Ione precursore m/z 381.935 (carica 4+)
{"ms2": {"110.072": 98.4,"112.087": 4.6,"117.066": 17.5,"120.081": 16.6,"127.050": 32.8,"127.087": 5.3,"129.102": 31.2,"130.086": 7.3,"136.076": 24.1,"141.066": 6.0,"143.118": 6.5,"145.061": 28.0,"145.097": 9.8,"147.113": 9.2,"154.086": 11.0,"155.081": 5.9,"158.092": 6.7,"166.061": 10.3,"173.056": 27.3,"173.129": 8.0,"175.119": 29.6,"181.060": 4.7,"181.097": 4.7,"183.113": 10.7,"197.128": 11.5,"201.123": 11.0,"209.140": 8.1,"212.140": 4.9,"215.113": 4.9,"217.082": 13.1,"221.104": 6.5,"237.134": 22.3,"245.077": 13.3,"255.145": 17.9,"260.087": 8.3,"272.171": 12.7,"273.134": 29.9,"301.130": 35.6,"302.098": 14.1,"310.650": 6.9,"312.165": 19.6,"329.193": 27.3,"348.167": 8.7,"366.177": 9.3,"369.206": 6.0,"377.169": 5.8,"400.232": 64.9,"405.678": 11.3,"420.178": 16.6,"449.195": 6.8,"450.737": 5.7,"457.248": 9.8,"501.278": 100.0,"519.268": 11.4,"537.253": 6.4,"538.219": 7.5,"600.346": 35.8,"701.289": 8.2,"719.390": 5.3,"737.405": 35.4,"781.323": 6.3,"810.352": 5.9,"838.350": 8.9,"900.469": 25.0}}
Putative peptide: SGDEVHYHVTAGPR
Assignment confidence: 99%
Monoisotopic mass: 1523.7117 Da
Explained intensity: 78%
Bonds covered: 11 of 13
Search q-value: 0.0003
Protein match: Chondroitin sulfate proteoglycan 4 (CSPG4, Q6UVK1)
Order not shown by the fragments: S1-G2, E4-V5
Peak annotations: 175.119 y1+; 272.171 y2+; 329.193 y3+; 400.232 y4+; 501.278 y5+; 600.346 y6+; 737.405 y7+; 369.206 y7++; 900.469 y8+; 450.737 y8++; 519.268 y9++; 145.061 b2+; 260.087 b3+; 158.092 y1-NH3+; 255.145 y2-NH3+; 312.165 y3-NH3+; 719.390 y7-H2O+; 127.050 b2-H2O+; 117.066 a2+; 127.087 GP-CO internal; 155.081 GP internal; 173.056 GD internal; 173.129 VT-CO internal; 183.113 VT-H2O internal; 201.123 VT internal; 209.140 VH-CO internal; 217.082 DE-CO internal; 237.134 VH internal; 245.077 DE internal; 273.134 HY-CO internal; 301.130 HY internal; 302.098 GDE internal; 348.167 EVH-H2O internal; 366.177 EVH internal; 537.253 VHYH internal; 110.072 immonium H; 112.087 immonium R-NH3; 136.076 immonium Y

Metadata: Source species: Homo sapiens. Conditions of this sample: run type: fraction series; strain: 143B osteosarcoma-derived cybrid; genotype: lacking mitochondrial MT-CO1 (Cox1); extract: blue-native gel slice, in-gel tryptic digest; fraction: 32. Protease used: trypsin. Instrument: Q Exactive; fragmentation: HCD.